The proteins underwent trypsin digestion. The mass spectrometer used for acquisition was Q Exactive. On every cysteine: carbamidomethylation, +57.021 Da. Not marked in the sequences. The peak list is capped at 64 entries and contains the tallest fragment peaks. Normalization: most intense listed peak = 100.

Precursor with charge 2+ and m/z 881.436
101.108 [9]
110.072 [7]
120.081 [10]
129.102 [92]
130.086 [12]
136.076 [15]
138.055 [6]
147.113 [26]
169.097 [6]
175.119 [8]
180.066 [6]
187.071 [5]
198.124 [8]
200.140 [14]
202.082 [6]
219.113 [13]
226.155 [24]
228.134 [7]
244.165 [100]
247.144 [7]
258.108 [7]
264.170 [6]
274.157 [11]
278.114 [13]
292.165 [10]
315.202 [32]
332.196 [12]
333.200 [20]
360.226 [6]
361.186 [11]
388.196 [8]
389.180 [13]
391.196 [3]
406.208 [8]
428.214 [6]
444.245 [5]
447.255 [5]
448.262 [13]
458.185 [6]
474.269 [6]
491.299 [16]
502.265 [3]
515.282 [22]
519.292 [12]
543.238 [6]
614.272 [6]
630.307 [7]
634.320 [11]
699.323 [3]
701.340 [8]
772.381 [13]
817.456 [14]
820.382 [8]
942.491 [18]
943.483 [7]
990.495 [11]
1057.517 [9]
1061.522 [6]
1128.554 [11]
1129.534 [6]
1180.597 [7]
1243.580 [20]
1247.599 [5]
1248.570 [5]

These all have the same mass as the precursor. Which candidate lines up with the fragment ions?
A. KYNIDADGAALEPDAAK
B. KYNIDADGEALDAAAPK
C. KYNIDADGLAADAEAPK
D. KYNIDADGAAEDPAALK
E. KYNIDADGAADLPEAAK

Selected: C, KYNIDADGLAADAEAPK.

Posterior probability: 99%
Peak assignments: y1 = 147.113, y2 = 244.165, y3 = 315.202, y4 = 444.245, y5 = 515.282, y6 = 630.307, y7 = 701.340, y8 = 772.381, y10 = 942.491, y11 = 1057.517, y12 = 1128.554, y13 = 1243.580, b2 = 292.165, b3 = 406.208, b4 = 519.292, b5 = 634.320, b7 = 820.382, b9 = 990.495, b10 = 1061.522, b12 = 1247.599, y1-H2O = 129.102, y1-NH3 = 130.086, y2-H2O = 226.155, b2-H2O = 274.157, b3-H2O = 388.196, b3-NH3 = 389.180, b4-NH3 = 502.265, a1 = 101.108, a2 = 264.170, a4 = 491.299, int AP = 169.097, int DA = 187.071, int NI-CO = 200.140, int NI = 228.134, int AAD = 258.108, int YN = 278.114, int YNI = 391.196, immonium Y = 136.076